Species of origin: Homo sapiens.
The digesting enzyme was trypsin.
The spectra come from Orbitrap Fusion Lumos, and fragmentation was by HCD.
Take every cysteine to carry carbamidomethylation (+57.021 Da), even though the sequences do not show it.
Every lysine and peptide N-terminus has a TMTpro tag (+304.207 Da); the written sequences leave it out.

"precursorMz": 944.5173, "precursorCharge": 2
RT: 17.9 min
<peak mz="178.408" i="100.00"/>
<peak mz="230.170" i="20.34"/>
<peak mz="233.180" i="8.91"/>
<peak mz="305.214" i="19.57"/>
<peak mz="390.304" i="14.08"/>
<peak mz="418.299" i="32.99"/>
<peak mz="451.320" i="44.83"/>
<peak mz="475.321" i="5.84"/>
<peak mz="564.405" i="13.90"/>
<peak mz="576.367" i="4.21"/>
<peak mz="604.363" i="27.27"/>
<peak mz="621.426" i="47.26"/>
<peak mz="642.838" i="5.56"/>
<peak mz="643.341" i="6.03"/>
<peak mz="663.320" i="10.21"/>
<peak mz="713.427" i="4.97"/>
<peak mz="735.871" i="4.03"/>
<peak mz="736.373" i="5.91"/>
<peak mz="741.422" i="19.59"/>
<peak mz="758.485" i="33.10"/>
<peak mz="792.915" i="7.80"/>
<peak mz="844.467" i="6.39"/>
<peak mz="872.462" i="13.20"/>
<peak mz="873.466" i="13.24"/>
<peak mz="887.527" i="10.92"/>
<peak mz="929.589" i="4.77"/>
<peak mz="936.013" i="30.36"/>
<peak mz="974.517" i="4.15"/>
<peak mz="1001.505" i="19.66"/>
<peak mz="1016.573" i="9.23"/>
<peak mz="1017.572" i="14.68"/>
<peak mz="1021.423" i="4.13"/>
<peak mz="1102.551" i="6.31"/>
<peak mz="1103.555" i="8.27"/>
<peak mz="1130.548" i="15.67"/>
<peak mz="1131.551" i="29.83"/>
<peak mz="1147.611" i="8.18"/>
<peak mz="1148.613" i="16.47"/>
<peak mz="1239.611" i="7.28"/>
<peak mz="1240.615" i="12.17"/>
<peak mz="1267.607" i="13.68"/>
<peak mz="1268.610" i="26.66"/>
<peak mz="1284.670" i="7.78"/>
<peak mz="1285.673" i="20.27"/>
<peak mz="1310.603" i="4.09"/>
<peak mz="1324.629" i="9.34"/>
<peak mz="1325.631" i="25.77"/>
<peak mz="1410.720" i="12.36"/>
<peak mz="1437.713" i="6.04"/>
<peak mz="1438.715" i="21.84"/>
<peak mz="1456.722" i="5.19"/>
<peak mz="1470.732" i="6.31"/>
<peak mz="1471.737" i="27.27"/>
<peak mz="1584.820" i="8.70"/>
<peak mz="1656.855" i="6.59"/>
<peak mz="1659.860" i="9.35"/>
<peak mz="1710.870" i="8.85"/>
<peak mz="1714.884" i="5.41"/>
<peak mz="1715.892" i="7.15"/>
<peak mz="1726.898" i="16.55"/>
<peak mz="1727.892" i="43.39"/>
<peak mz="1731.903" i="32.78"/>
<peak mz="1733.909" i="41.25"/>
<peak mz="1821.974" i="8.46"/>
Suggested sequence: IGEHMEEHGIK
Match confidence: confident
Modifications: only the fixed ones | Error: +1.6 ppm | Cleavages seen: 10 of 10 | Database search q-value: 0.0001 | Protein: Thioredoxin reductase 1, cytoplasmic (TXNRD1, Q16881) | Position in protein: 386-396
Annotation:
<peak mz="178.408" i="100.00"/> unassigned
<peak mz="230.170" i="20.34"/> unassigned
<peak mz="233.180" i="8.91"/> unassigned
<peak mz="305.214" i="19.57"/> cleaved tag
<peak mz="390.304" i="14.08"/> a1
<peak mz="418.299" i="32.99"/> b1
<peak mz="451.320" i="44.83"/> y1
<peak mz="475.321" i="5.84"/> b2
<peak mz="564.405" i="13.90"/> y2
<peak mz="576.367" i="4.21"/> a3
<peak mz="604.363" i="27.27"/> b3
<peak mz="621.426" i="47.26"/> y3
<peak mz="642.838" i="5.56"/> y8++
<peak mz="643.341" i="6.03"/> y8++ isotope
<peak mz="663.320" i="10.21"/> unassigned
<peak mz="713.427" i="4.97"/> a4
<peak mz="735.871" i="4.03"/> y10++
<peak mz="736.373" i="5.91"/> y10++ isotope
<peak mz="741.422" i="19.59"/> b4
<peak mz="758.485" i="33.10"/> y4
<peak mz="792.915" i="7.80"/> unassigned
<peak mz="844.467" i="6.39"/> a5
<peak mz="872.462" i="13.20"/> b5
<peak mz="873.466" i="13.24"/> b5 isotope
<peak mz="887.527" i="10.92"/> y5
<peak mz="929.589" i="4.77"/> unassigned
<peak mz="936.013" i="30.36"/> unassigned
<peak mz="974.517" i="4.15"/> unassigned
<peak mz="1001.505" i="19.66"/> b6
<peak mz="1016.573" i="9.23"/> y6
<peak mz="1017.572" i="14.68"/> unassigned
<peak mz="1021.423" i="4.13"/> unassigned
<peak mz="1102.551" i="6.31"/> a7
<peak mz="1103.555" i="8.27"/> a7 isotope
<peak mz="1130.548" i="15.67"/> b7
<peak mz="1131.551" i="29.83"/> unassigned
<peak mz="1147.611" i="8.18"/> y7
<peak mz="1148.613" i="16.47"/> unassigned
<peak mz="1239.611" i="7.28"/> a8
<peak mz="1240.615" i="12.17"/> unassigned
<peak mz="1267.607" i="13.68"/> b8
<peak mz="1268.610" i="26.66"/> unassigned
<peak mz="1284.670" i="7.78"/> y8
<peak mz="1285.673" i="20.27"/> unassigned
<peak mz="1310.603" i="4.09"/> unassigned
<peak mz="1324.629" i="9.34"/> b9
<peak mz="1325.631" i="25.77"/> unassigned
<peak mz="1410.720" i="12.36"/> unassigned
<peak mz="1437.713" i="6.04"/> b10
<peak mz="1438.715" i="21.84"/> unassigned
<peak mz="1456.722" i="5.19"/> unassigned
<peak mz="1470.732" i="6.31"/> y10
<peak mz="1471.737" i="27.27"/> unassigned
<peak mz="1584.820" i="8.70"/> unassigned
<peak mz="1656.855" i="6.59"/> unassigned
<peak mz="1659.860" i="9.35"/> unassigned
<peak mz="1710.870" i="8.85"/> unassigned
<peak mz="1714.884" i="5.41"/> unassigned
<peak mz="1715.892" i="7.15"/> unassigned
<peak mz="1726.898" i="16.55"/> unassigned
<peak mz="1727.892" i="43.39"/> unassigned
<peak mz="1731.903" i="32.78"/> unassigned
<peak mz="1733.909" i="41.25"/> unassigned
<peak mz="1821.974" i="8.46"/> unassigned